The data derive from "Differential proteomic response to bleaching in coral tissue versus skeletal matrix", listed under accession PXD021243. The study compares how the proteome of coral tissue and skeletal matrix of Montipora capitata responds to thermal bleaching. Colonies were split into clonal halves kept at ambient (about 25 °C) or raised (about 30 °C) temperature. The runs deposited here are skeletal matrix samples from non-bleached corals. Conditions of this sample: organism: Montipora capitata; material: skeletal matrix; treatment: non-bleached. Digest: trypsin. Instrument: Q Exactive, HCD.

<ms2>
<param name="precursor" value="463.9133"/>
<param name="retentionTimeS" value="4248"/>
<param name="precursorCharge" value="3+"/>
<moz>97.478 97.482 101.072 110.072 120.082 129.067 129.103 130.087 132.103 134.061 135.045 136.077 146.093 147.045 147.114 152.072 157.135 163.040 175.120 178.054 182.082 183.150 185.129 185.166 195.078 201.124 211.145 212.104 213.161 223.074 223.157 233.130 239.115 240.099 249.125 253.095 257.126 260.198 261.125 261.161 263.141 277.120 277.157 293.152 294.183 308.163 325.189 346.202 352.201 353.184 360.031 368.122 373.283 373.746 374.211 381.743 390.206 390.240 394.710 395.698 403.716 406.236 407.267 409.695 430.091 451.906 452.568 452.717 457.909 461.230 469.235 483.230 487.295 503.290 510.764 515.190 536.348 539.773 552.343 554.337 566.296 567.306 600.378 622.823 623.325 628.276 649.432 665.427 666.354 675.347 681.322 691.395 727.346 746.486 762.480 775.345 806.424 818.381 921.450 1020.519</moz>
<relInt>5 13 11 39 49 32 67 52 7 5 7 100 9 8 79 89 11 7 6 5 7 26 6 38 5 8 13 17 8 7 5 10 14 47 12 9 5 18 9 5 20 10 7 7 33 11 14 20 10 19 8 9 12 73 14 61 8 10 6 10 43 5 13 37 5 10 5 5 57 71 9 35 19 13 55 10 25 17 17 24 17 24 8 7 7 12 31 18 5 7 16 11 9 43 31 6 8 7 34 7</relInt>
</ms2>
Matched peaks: y1 +K (147.11) | y2 +F (294.18) | y3 +L (407.27) | y4 +F (554.34) | y5 +H (691.40) | y5²⁺ (346.20) | y6 +D (806.42) | y6²⁺ (403.72) | y7 +N[Deamidated] (921.45) | y7²⁺ (461.23) | y8 +V (1020.52) | y8²⁺ (510.76) | y9²⁺ +L (567.31) | b2 +QQ (257.13) | y1-H2O (129.10) | y1-NH3 (130.09) | y2-NH3 (277.16) | y3-NH3 (390.24) | y6-H2O²⁺ (394.71) | y7-NH3²⁺ (452.72) | y10-NH3²⁺ (622.82) | b2-H2O (239.12) | b2-NH3 (240.10) | b3-H2O (352.20) | b3-NH3 (353.18) | b5-H2O (566.30) | b6-H2O (681.32) | b7-H2O (818.38) | b7-H2O²⁺ (409.70) | b8-H2O²⁺ (483.23) | b9-H2O²⁺ (539.77) | a1 (101.07) | precursor-H2O³⁺ (457.91) | internal LV-CO (185.17) | internal LV (213.16) | internal DH (253.10) | internal FL (261.16) | internal N[Deamidated]DH (368.12) | internal N[Deamidated]DHF (515.19) | immonium H (110.07) | immonium F (120.08) | y10-NH3²⁺ M+1 (623.33)
Best match: QQLVN[Deamidated]DHFLFK, secure
Calculated mass: 1388.7089 Da
Share of listed intensity explained: 52%
Backbone bonds with an ion: 9 of 10
Measured neutral mass: 1388.718 Da